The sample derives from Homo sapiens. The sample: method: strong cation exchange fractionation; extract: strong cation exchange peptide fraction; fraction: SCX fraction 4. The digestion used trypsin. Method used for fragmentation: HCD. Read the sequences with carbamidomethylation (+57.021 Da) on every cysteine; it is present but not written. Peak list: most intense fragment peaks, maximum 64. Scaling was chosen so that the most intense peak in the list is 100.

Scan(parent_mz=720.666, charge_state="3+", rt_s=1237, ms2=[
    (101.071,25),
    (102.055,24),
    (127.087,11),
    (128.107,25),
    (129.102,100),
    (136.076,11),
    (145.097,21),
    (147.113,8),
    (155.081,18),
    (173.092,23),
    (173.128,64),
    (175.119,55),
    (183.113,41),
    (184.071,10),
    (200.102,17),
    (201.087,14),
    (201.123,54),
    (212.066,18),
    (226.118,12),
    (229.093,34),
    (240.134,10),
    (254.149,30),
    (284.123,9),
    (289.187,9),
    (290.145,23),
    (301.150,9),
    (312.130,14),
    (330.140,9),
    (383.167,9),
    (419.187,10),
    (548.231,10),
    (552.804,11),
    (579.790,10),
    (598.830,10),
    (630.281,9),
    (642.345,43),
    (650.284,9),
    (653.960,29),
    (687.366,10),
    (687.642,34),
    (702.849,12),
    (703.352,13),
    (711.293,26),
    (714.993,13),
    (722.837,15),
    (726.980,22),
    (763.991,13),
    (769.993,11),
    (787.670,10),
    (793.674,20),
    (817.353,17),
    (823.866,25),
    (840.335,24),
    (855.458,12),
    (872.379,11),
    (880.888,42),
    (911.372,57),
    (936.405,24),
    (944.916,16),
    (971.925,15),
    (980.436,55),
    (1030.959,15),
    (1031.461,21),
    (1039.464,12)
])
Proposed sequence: VTAQNSDKNYKAEYEEDR
How sure: near certain, 99%
Alternative assignments: nothing close
Calculated monoisotopic mass: 2158.9767 Da | Cleavages seen: 14 of 17 | Observed mass: 2158.976 Da | Order not shown by the fragments: S6-D7, K8-Y10
Identified fragments: y1 at 175.12 | y2 at 290.15 | y3 at 419.19 | y4 at 548.23 | y5 at 711.29 | y6 at 840.34 | y7 at 911.37 | y8 at 1039.46 | y11(2+) at 722.84 | y13(2+) at 823.87 | y14(2+) at 880.89 | y15(2+) at 944.92 | y15(3+) at 630.28 | y16(2+) at 980.44 | y16(3+) at 653.96 | y17(2+) at 1030.96 | y17(3+) at 687.64 | b2 at 201.12 | y14-NH3(2+) at 872.38 | y15-NH3(2+) at 936.41 | y16-NH3(2+) at 971.93 | b2-H2O at 183.11 | b3-H2O at 254.15 | a2 at 173.13 | parent-NH3(3+) at 714.99 | internal-TA-CO at 145.10 | internal-TA-H2O at 155.08 | internal-TA at 173.09 | internal-AQ at 200.10 | internal-AE at 201.09 | internal-TAQ at 301.15 | internal-QNS-H2O at 312.13 | internal-QNS at 330.14 | immonium Q at 101.07 | immonium E at 102.06 | immonium Y at 136.08 | y17(2+) iso1 at 1031.46